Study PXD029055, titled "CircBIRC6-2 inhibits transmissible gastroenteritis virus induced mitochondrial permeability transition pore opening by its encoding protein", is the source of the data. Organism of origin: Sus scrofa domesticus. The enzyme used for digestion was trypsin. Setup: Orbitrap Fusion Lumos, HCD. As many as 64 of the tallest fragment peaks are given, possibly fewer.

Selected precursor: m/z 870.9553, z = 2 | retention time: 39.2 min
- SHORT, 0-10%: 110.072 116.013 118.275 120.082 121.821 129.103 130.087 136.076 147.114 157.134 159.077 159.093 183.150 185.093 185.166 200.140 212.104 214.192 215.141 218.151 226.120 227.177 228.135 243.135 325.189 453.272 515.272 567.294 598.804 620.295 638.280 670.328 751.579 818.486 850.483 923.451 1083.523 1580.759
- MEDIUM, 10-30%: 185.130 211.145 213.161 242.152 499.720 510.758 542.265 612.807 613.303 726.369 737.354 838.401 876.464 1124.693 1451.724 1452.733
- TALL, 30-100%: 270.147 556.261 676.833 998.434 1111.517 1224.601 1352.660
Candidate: LEEEHVTC[Carbamidomethyl]LLQVLAS (confidence 99%)
PTMs: carbamidomethylation on C8 | Precursor mass error: +11.3 ppm
Peak identities:
1111.517 b9+
1224.601 b10+
1352.660 b11+
556.261 b9++
998.434 b8+
676.833 b11++
726.369 b12++
185.130 internal LA
242.152 internal LQ
838.401 b7+
612.807 b10++
499.720 b8++
737.354 b6+
213.161 internal VL
1451.724 b12+
157.134 internal LA-CO
227.177 internal LL
228.135 internal QV
200.140 internal QV-CO
638.280 b5+
1083.523 a9+
215.141 a2+
243.135 b2+
515.272 internal C[Carbamidomethyl]LLQ
110.072 immonium H
185.166 internal VL-CO
159.077 y2-H2O+